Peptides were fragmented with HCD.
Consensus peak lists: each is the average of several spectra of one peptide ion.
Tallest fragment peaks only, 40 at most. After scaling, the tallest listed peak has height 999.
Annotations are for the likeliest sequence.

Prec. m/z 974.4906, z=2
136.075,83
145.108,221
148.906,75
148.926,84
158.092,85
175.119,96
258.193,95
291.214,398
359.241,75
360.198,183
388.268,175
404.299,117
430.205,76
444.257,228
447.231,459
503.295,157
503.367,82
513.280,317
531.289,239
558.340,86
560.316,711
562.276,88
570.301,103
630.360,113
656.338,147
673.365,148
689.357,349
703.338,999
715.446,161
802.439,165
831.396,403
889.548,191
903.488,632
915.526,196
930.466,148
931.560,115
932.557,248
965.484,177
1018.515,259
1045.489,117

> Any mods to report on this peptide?
Yes, record an iTRAQ 4-plex tag on the N-terminus.

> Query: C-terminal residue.
That is arginine (R).

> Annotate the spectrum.
175.119  y1 +R
360.198  y4 +GGA
447.231  y5 +S
560.316  y6 +L
689.357  y7 +E
802.439  y8 +L
903.488  y9 +T
1018.515  y10 +D
258.193  b1 +[iTRAQ4plex]-I
444.257  b3 +EG
531.289  b4 +S
703.338  b6 +GD
831.396  b7 +Q
930.466  b8 +V
1045.489  b9 +D
158.092  y1-17
430.205  y5-17
513.280  b4-18
570.301  b5-18
359.241  a2
503.295  a4
965.484  precursor-18^2+
145.108  intact tag

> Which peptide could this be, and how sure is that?
[iTRAQ4plex]-IEGSGDQVDTLELSGGAR
Estimated probability: 0.99

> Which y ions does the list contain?
y1, y4, y5, y6, y7, y8, y9 and y10.

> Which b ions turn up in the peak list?
b1, b3, b4, b6, b7, b8 and b9.

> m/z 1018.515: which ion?
It is y10 at m/z 1018.515: the last 10 residues (DTLELSGGAR), charge 1+.